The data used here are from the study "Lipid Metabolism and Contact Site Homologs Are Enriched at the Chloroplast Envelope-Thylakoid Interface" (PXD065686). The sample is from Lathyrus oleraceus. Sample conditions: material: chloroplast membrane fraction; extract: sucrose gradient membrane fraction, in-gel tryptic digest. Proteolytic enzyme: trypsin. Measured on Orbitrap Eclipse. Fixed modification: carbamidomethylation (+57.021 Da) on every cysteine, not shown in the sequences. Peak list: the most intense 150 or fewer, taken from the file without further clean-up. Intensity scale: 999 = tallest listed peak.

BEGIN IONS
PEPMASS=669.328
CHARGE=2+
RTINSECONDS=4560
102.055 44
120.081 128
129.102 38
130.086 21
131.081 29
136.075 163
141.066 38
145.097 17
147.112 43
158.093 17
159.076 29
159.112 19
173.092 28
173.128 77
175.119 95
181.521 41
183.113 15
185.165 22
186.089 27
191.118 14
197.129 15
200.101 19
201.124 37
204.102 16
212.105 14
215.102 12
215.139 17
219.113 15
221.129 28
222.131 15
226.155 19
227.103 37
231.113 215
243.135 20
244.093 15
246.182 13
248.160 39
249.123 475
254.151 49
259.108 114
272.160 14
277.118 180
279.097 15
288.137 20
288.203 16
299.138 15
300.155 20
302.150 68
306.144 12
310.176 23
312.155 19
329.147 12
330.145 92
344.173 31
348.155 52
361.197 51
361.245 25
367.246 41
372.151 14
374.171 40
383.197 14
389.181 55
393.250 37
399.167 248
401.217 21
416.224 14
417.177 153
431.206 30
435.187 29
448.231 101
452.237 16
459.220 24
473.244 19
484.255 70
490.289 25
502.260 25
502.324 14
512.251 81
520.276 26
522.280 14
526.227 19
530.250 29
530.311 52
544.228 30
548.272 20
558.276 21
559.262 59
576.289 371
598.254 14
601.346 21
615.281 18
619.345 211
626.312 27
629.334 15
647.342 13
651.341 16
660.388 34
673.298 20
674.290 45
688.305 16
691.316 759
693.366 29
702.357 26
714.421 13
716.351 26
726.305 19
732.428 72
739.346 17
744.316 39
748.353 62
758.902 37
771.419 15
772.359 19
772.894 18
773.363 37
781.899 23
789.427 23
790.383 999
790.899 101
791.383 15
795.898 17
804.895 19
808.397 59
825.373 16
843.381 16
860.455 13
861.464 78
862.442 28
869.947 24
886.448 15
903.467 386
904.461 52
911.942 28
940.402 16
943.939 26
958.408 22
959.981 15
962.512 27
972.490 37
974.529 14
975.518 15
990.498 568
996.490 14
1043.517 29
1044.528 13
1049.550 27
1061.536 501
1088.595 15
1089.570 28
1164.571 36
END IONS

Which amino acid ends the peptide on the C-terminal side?
Residue: arginine (R).

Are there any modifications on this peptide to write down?
No.

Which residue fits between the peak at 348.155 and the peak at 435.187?
That is a gap of 87.032, so it matches serine (S) (residue mass 87.032).

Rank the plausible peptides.
EFASLVDQSWR
Estimated probability: 99%
Runners-up: none in contention

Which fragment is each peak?
790.38: y6, 691.32: y5, 990.50: y8, 1061.54: y9, 249.12: a2, 903.47: y7, 576.29: y4, 619.35: a6, 277.12: b2, 417.18: b4-H2O, 120.08: imm F, 259.11: b2-H2O, 448.23: y3, 175.12: y1, 330.15: b3-H2O, 173.13: internal-SL-CO, 559.26: y4-NH3, 348.16: b3, 361.20: y2, 254.15: internal-ASL-H2O, 674.29: y5-NH3, 102.06: a1, 141.07: internal-AS-H2O, 773.36: y6-NH3, 972.49: y8-H2O, 201.12: internal-SL, 344.17: y2-NH3, 431.21: y3-NH3, 131.08: internal-AS-CO, 159.08: internal-AS, 435.19: b4, 1043.52: y9-H2O, 520.28: a5, 558.28: y4-H2O, 288.14: internal-FAS-H2O, 673.30: y5-H2O, 548.27: b5, 158.09: y1-NH3, 452.24: y7^2, 791.38: y6+i, 219.11: internal-FA, 629.33: b6-H2O, 183.11: internal-SL-H2O, 244.09: internal-DQ, 886.45: y7-NH3, 191.12: internal-FA-CO, 272.16: internal-ASL, 1044.53: y9-H2O+i, 647.34: b6, 306.14: internal-FAS, 215.10: internal-VD
Looks chimeric with: RPIYYDEGTRPM(+15.99)LYDEGLEITK (4+), giving 147.11: y1, 248.16: y2, 361.25: y3, 367.25: b3, 490.29: y4, 530.31: b4, 660.39: y6, 808.40: b6, 904.46: y8